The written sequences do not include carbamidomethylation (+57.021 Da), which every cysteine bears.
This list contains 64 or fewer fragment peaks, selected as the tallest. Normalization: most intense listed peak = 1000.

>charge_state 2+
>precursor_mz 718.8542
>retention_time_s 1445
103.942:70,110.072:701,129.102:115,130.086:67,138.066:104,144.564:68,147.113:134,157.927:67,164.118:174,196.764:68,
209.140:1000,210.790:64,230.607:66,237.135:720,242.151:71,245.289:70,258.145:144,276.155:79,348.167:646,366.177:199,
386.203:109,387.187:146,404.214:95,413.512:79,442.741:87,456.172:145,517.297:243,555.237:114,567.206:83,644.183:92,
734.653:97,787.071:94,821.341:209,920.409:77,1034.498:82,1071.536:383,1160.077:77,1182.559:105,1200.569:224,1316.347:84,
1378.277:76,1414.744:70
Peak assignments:
a2 209.140
b2 237.135
immonium H 110.072
b3-H2O 348.167
y9 1071.536
y4 517.297
y10 1200.569
b7 821.341
b3 366.177
y3-NH3 387.187
internal-EPDN 456.172
y2-H2O 258.145
y1 147.113
y1-H2O 129.102
internal-PDNEV 555.237
y3-H2O 386.203
y10-H2O 1182.559
y3 404.214
y2 276.155
b8 920.409
internal-IQ 242.151
y1-NH3 130.086
Proposed peptide: HVEPDNEVIQEK (0.99)
Modified residues: none
Elemental formula: C61H97N17O23
Calculated mass: 1435.6943 Da
Error: -0.3 ppm
Explained intensity: 77%
Bonds covered: 7 of 11
Protein match: Hydroxyacylglutathione hydrolase, mitochondrial (LOC127356171, A0A8C4EV95)
Location: 240-251
Taxon: Dicentrarchus labrax
Neutral mass: 1435.694 Da

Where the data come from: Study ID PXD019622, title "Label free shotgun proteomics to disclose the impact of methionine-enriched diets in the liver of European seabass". Derived from Dicentrarchus labrax. The sample: material: liver; time: 85 days of feeding. Proteolytic enzyme: trypsin. Instrument for these spectra: Q Exactive.